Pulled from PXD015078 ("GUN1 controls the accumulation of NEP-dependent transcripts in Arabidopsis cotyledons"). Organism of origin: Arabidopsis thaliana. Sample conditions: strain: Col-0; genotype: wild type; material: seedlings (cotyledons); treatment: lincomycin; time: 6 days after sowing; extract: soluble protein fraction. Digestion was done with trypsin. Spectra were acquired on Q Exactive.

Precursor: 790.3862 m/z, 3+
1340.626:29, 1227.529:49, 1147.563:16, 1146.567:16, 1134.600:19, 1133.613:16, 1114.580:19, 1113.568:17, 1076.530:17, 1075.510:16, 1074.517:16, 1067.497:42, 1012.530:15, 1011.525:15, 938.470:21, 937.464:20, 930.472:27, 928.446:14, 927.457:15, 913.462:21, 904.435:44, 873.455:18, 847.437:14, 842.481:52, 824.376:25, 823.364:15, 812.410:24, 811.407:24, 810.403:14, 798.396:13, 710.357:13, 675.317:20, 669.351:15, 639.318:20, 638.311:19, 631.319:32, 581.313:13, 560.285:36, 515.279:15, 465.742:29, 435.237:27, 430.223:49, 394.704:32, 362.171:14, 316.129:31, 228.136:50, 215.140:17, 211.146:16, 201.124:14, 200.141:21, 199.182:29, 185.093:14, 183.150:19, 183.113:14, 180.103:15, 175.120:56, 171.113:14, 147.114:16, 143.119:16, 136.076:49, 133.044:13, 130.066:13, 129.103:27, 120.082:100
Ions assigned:
  175.120 y1 +R
  560.285 y5
  631.319 y6 +A
  904.435 y8 +IC(cam)
  1067.497 y9 +Y
  1227.529 y10 +C(cam)
  1340.626 y11 +L
  675.317 b7
  930.472 b10 +LAA
  1011.525 b11-H2O
  133.044 Imm-C(cam)
  136.076 Imm-Y
  1012.530 b11-H2O 13C
Top candidate: LM(ox)AAGNTLAAVLC(cam)YIC(cam)AGNVDR
Posterior probability: 0.90
Modified residues: oxidation on M2, carbamidomethylation on C13 and carbamidomethylation on C16 | Chemical formula: C99H165N29O32S3 | Monoisotopic mass: 2368.1338 Da | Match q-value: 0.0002 | Observed mass: 2368.137 Da | Stretches of unproven order: L1-T7, L8-A10, I15-C16, G18-D21